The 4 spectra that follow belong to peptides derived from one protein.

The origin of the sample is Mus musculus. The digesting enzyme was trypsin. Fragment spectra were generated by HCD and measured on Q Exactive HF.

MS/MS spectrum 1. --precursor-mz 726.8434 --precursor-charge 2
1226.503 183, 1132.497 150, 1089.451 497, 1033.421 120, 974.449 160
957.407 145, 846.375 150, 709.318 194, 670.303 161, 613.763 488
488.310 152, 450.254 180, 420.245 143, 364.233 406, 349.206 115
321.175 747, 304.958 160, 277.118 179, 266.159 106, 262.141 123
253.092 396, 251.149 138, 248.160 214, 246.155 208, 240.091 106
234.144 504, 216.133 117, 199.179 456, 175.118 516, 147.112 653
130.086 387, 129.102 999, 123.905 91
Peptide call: ILHDQHC[+57.0215]EVSSK
Reliability: secure
Could also be: -
Labelled peaks:
129.10,y1-H2O
321.18,y3
147.11,y1
234.14,y2
1089.45,y9
613.76,y10++
199.18,a2
364.23,b3
253.09,internal-HD
130.09,y1-NH3
709.32,y6
1226.50,y10
670.30,y11++
846.38,y7
957.41,y8-NH3
420.25,y4
251.15,internal-LH
216.13,y2-H2O

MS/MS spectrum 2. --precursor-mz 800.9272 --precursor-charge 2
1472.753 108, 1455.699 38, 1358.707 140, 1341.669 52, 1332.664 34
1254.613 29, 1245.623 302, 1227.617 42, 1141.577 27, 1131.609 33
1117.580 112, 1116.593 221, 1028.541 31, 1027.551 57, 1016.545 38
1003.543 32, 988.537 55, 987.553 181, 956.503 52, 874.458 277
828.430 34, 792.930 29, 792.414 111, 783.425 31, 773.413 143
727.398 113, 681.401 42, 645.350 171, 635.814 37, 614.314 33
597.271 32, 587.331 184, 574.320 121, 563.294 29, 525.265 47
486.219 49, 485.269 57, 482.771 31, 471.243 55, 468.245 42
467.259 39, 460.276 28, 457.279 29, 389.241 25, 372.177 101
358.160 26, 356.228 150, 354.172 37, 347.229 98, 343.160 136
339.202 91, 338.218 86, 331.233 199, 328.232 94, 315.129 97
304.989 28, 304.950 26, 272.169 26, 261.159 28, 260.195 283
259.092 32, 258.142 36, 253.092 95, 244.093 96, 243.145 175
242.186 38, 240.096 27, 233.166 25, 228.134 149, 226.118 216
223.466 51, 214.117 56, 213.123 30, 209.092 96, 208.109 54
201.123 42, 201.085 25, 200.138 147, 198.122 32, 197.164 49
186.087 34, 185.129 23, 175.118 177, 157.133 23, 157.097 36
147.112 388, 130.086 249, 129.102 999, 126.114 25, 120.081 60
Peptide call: KNIEELTQANEALK
Reliability: secure
Could also be: -
Labelled peaks:
129.10,y1-H2O
147.11,y1
1245.62,y11
260.20,y2
874.46,y8
130.09,y1-NH3
1116.59,y10
226.12,b2-NH3
331.23,y3
987.55,y9
243.15,b2
645.35,y6
356.23,b3
228.13,internal-NI
200.14,internal-NI-CO
773.41,y7
1358.71,y12
574.32,y5
727.40,b6
792.41,p-NH3++
1472.75,y13
372.18,internal-IEE
315.13,internal-ANE
244.09,internal-NE
328.23,a3
339.20,b3-NH3
338.22,b3-H2O
485.27,b4
1027.55,b9
956.50,b8
1341.67,b12
486.22,internal-NIEE
468.25,b4-NH3
1227.62,y11-H2O
467.26,b4-H2O
242.19,y2-H2O
635.81,b11++
186.09,internal-AN
828.43,b7
614.31,b5
259.09,internal-EE
460.28,y4
1141.58,b10
201.09,internal-EA
157.13,internal-AL-CO
185.13,internal-AL

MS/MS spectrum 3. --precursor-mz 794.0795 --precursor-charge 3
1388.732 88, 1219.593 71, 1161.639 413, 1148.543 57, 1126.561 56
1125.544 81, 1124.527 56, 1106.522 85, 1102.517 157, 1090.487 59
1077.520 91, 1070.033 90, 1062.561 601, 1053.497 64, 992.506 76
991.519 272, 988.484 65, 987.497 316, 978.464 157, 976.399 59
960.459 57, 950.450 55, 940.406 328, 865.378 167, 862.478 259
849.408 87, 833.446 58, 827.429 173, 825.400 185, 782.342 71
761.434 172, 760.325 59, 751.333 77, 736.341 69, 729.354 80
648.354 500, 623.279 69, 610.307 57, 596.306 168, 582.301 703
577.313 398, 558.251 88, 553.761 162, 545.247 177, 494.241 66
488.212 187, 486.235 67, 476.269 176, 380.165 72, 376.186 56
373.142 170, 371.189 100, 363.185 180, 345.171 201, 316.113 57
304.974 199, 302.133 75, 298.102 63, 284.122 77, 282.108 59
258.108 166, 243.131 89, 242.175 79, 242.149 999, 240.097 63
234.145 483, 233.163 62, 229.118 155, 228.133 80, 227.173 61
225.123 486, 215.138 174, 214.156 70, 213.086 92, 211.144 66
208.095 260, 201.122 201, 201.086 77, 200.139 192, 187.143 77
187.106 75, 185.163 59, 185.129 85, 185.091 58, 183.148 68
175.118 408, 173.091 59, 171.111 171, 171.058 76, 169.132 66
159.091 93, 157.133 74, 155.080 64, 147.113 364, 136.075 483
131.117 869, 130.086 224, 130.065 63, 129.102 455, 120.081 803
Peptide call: LQEDAAVHQNIVAETLATLESK
Reliability: secure
Could also be: -
Labelled peaks:
242.15,b2
1062.56,y10
648.35,y6
225.12,b2-NH3
234.15,y2
129.10,y1-H2O
1161.64,y11
577.31,y5
147.11,y1
991.52,y9
862.48,y8
130.09,y1-NH3
345.17,y3-H2O
363.19,y3
545.25,b10-NH3++
476.27,y4
827.43,y15++
761.43,y7
258.11,internal-DAA
553.76,b10++
371.19,b3
1070.03,y20++
1388.73,y13
1106.52,b10
1125.54,y21-NH3++
284.12,internal-AET-H2O
302.13,internal-AET
380.17,internal-HQN
1219.59,b11
214.16,a2
298.10,internal-EDA-H2O
173.09,y3-H2O++
316.11,internal-EDA
610.31,b11++

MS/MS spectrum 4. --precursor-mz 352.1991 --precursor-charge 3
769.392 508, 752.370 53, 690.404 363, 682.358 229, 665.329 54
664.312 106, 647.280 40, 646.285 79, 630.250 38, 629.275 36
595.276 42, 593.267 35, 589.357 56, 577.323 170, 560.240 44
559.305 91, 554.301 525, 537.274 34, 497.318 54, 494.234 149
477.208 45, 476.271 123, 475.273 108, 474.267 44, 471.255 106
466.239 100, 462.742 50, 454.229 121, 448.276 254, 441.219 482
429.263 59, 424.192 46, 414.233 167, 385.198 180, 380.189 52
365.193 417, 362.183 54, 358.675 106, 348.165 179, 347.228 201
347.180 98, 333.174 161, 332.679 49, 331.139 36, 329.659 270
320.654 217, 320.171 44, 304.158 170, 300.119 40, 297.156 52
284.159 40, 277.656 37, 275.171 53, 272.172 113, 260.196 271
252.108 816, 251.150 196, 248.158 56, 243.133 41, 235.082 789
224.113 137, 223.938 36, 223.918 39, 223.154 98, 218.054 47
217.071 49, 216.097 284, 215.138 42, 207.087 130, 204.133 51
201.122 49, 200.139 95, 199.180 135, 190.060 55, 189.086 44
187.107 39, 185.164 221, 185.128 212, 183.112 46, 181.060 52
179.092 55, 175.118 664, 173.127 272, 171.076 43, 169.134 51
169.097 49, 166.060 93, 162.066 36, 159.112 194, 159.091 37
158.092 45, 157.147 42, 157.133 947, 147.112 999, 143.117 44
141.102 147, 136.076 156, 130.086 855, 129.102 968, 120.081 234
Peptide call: INHLETSLK
Reliability: secure
Could also be: -
Labelled peaks:
147.11,y1
129.10,y1-H2O
130.09,y1-NH3
365.19,b3
690.40,y6
260.20,y2
448.28,y4
347.23,y3
348.17,b3-NH3
577.32,y5
414.23,y7++
494.23,internal-NHLE
471.26,y8++
347.18,b3-H2O
200.14,a2
559.31,y5-H2O
362.18,internal-HLE-H2O
380.19,internal-HLE
462.74,y8-NH3++

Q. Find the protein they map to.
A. LEK1 (Cenpf, Q155P7).